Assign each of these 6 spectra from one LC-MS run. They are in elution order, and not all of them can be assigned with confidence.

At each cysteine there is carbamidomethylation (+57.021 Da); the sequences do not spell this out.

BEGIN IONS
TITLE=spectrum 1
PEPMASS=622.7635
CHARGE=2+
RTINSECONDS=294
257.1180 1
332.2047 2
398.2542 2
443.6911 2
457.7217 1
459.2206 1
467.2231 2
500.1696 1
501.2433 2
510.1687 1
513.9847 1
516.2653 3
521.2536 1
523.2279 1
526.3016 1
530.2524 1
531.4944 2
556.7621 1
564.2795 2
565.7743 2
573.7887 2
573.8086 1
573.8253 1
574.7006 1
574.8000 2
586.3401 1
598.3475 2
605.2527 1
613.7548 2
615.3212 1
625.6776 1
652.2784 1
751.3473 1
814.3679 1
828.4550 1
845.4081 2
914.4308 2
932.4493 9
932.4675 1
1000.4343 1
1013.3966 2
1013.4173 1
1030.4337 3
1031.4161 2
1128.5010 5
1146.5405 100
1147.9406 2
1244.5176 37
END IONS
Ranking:
* DVSETRGS[+79.9663]EGK (high, 85%)
Mods: phosphorylation on S8
Calculated mass: 1243.5082 Da
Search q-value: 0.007
Protein match: Protein AF-10 (MLLT10, P55197)
Position in protein: 306-316
Fragment matches: 500.1696 = y4; 1030.4337 = y9; 459.2206 = y5-H3PO4; 615.3212 = y6-H3PO4; 845.4081 = y8-H3PO4; 932.4493 = y9-H3PO4; 1013.3966 = y9-NH3; 516.2653 = y10-H3PO4^2; 814.3679 = b8-H3PO4; 1000.4343 = b10-H3PO4; 613.7548 = precursor-H2O^2; 1244.5176 = precursor

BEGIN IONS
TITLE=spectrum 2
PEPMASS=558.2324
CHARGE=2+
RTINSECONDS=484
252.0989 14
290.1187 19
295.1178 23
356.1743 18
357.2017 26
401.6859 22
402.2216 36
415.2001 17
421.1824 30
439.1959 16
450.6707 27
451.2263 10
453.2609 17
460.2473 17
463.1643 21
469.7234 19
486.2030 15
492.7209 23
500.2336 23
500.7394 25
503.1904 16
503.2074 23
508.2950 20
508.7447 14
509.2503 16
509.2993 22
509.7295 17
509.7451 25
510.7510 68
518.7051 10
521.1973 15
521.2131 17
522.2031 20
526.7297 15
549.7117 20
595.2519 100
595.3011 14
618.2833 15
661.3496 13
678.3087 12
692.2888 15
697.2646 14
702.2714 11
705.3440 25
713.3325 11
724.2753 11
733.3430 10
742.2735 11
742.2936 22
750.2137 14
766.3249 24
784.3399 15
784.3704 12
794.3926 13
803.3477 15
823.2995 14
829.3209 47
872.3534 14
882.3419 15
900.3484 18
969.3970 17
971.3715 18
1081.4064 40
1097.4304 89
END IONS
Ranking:
* SGAASM[+15.9949]PSS[+79.9663]PK (moderate, 75%)
* SGAASM[+15.9949]PS[+79.9663]SPK (very low, 15%)
Too few site-determining ions to place the modification firmly.
Protein match: Pleckstrin homology-like domain family B member 2 (PHLDB2, Q86SQ0)
Position in protein: 196-206
Fragment matches under the best match: 595.2519 = y5; 742.2936 = y6; 829.3209 = y7; 900.3484 = y8; 971.3715 = y9; 486.2030 = y9^2; 521.1973 = b6; 724.2753 = y6-H2O; 882.3419 = y8-H2O; 401.6859 = y8-H3PO4^2; 503.1904 = b6-H2O; 549.7117 = precursor-NH3^2

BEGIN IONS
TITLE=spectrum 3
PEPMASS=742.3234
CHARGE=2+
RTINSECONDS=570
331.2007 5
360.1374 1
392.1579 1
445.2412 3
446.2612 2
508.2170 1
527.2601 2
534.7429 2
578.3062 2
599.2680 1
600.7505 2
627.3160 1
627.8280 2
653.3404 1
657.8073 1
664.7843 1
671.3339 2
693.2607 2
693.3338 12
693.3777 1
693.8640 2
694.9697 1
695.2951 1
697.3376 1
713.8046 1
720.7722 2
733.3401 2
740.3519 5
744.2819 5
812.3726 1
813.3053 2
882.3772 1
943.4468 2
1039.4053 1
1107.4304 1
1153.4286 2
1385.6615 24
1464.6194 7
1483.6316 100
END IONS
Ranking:
* GTEETKS[+79.9663]PENPSK (high, 95%)
Mods: phosphorylation on S7
Calculated mass: 1482.6239 Da
Protein match: UDP-N-acetylglucosamine transferase subunit ALG13 (ALG13, Q9NP73)
Position in protein: 437-449
Fragment matches: 331.2007 = y3; 445.2412 = y4; 671.3339 = y6; 713.8046 = y12^2; 813.3053 = b7; 1039.4053 = b9; 1153.4286 = b10; 740.3519 = y7-H3PO4; 812.3726 = b8-H3PO4; 693.3338 = precursor-H3PO4^2; 1483.6316 = precursor

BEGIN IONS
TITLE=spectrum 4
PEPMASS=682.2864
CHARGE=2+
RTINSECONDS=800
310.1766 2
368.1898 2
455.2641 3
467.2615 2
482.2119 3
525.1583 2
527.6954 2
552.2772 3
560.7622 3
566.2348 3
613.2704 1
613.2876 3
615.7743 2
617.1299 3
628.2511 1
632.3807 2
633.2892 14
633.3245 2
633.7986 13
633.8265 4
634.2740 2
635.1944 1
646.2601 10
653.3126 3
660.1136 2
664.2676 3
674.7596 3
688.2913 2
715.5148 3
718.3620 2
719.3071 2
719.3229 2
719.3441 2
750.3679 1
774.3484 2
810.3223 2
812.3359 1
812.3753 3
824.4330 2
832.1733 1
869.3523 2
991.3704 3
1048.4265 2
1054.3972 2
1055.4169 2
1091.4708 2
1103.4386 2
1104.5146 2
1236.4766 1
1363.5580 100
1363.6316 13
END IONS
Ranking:
* SREGNS[+79.9663]VEDYK (moderate, 70%)
* S[+79.9663]REGNSVEDYK (very low, 20%)
Too few site-determining ions to place the modification firmly.
Protein match: SLIT and NTRK-like protein 5 (SLITRK5, O94991)
Position in protein: 767-777
Fragment matches under the best match: 310.1766 = y2; 653.3126 = y5; 991.3704 = y8; 810.3223 = b7; 1054.3972 = b9; 527.6954 = b9^2; 613.2704 = b6-H3PO4; 633.2892 = precursor-H3PO4^2; 1363.5580 = precursor

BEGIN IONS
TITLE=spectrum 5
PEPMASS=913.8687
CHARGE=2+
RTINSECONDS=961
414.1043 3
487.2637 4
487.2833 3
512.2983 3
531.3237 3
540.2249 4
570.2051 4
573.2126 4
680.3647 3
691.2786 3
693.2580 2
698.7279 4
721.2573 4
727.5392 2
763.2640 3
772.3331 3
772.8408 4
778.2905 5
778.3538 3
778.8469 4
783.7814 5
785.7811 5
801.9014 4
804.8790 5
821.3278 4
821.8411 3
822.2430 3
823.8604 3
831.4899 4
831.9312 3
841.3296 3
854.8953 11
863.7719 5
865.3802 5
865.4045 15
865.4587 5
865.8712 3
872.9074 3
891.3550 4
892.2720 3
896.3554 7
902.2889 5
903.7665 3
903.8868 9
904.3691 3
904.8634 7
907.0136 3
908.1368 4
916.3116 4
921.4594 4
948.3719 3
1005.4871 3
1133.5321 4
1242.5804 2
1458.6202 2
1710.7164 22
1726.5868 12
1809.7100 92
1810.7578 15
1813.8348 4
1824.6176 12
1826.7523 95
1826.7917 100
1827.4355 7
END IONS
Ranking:
* QGPPCS[+79.9663]DSEEEVERK (high, 90%)
Mods: phosphorylation on S6
Calculated mass: 1825.7190 Da
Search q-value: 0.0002
Protein match: Ribosomal RNA-processing protein 8 (RRP8, O43159)
Position in protein: 99-113
Fragment matches: 531.3237 = y4; 1005.4871 = y8; 821.3278 = y13^2; 540.2249 = b5; 822.2430 = b7; 772.3331 = y13-H3PO4^2; 841.3296 = y14-NH3^2; 904.8634 = precursor-H2O^2; 772.8408 = y13-H3PO4^2+i

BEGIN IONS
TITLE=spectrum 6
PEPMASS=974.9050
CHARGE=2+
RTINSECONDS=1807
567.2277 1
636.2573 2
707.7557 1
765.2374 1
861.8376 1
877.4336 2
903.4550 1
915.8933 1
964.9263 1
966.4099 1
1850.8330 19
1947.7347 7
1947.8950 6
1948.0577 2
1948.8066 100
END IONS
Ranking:
* RS[+79.9663]VSGS[+79.9663]PESDELQELR (very low, 30%)
* RSVS[+79.9663]GS[+79.9663]PESDELQELR (very low, 20%)
Too few site-determining ions to place the modification firmly.
Fragment matches under the best match: 567.2277 = b5; 636.2573 = b6-H3PO4; 966.4099 = precursor-NH3^2; 1948.8066 = precursor

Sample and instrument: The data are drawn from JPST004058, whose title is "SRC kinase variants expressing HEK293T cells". Biological source: Homo sapiens. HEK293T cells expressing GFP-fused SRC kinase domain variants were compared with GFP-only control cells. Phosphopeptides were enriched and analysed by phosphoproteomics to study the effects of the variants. Proteins were proteolysed with trypsin.